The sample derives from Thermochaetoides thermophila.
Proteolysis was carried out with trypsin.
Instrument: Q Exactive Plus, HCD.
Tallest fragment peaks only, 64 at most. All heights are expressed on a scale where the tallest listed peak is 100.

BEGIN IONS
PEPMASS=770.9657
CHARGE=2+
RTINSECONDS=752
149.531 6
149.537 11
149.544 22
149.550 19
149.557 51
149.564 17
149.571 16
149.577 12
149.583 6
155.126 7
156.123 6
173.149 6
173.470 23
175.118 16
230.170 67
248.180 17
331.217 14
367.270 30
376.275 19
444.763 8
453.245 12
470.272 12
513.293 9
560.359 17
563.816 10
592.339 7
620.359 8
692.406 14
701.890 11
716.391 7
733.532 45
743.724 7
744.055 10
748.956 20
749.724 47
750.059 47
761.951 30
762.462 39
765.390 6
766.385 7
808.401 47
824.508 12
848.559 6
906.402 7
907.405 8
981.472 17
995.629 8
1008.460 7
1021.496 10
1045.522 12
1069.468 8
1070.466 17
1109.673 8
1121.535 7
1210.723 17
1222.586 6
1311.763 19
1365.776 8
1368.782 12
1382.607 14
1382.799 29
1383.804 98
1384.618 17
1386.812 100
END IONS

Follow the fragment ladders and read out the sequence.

The precursor, m/z 770.9657 with charge state 2+, has neutral mass 1539.917 Da.

The y ladder begins at 19.018 (water plus a proton) and is read from the C-terminus:
y1 376.275: +357.257 = K(+229.16)
y2 733.532: +357.257 = K(+229.16)
y3 848.559: +115.027 = D
y4 995.629: +147.070 = F
y5 1109.673: +114.044 = N
y6 1210.723: +101.050 = T
Taking the last y ion from MH+ leaves 330.20 = T with the terminal +229.16

b ladder, starting at 1.007 for a proton, read from the N-terminus:
b1 331.217: +330.210 = T with the terminal +229.16
b ion 808.401: +477.184 = an open gap
The whole peptide (MH+ - H2O) lies 714.51 above the last b ion, matching a gap consistent with K(+229.16) + K(+229.16)

Peptide: (+229.16)-TTNFDK(+229.16)K(+229.16) | calculated mass: 1539.923 Da.

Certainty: almost certain
What each peak is:
y1	376.275
y2	733.532
y3	848.559
y4	995.629
y5	1109.673
y6	1210.723
b1	331.217
b5	808.401
parent-NH3²⁺	762.462
whole tag	230.170